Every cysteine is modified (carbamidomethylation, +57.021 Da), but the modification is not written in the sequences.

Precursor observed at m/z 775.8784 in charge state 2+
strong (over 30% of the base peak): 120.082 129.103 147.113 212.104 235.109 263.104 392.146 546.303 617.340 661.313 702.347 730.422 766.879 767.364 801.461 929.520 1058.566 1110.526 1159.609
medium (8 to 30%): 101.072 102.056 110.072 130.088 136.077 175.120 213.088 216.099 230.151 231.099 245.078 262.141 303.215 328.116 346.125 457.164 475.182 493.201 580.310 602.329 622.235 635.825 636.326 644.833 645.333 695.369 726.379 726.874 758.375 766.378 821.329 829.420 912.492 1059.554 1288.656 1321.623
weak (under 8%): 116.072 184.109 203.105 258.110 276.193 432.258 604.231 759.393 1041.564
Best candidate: FDETEQALANERK (99%)
PTMs: none; Monoisotopic mass: 1549.7372 Da; Precursor mass error: +3.2 ppm; Intensity explained: 76%; Protein's organism: Homo sapiens; Measured neutral mass: 1549.742 Da; Residues the ladder does not order: none
Marked peaks: 147.11 y1 | 303.22 y2 | 432.26 y3 | 546.30 y4 | 617.34 y5 | 730.42 y6 | 801.46 y7 | 929.52 y8 | 1058.57 y9 | 1159.61 y10 | 580.31 y10^2 | 1288.66 y11 | 644.83 y11^2 | 702.35 y12^2 | 263.10 b2 | 392.15 b3 | 493.20 b4 | 622.24 b5 | 821.33 b7 | 129.10 y1-H2O | 130.09 y1-NH3 | 912.49 y8-NH3 | 635.83 y11-H2O^2 | 636.33 y11-NH3^2 | 475.18 b4-H2O | 604.23 b5-H2O | 235.11 a2 | 766.88 parent-H2O^2 | 767.36 parent-NH3^2 | 203.11 int ET-CO | 213.09 int ET-H2O | 231.10 int ET | 245.08 int DE | 258.11 int EQ | 328.12 int DET-H2O | 346.13 int DET | 101.07 imm. Q | 102.06 imm. E | 120.08 imm. F | 645.33 y11^2 13C

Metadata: Species: Homo sapiens. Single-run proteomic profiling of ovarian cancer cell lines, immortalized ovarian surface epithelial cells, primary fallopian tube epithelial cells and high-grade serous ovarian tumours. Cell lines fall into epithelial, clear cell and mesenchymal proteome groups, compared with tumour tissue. Digested with trypsin. Fragmentation was carried out by HCD.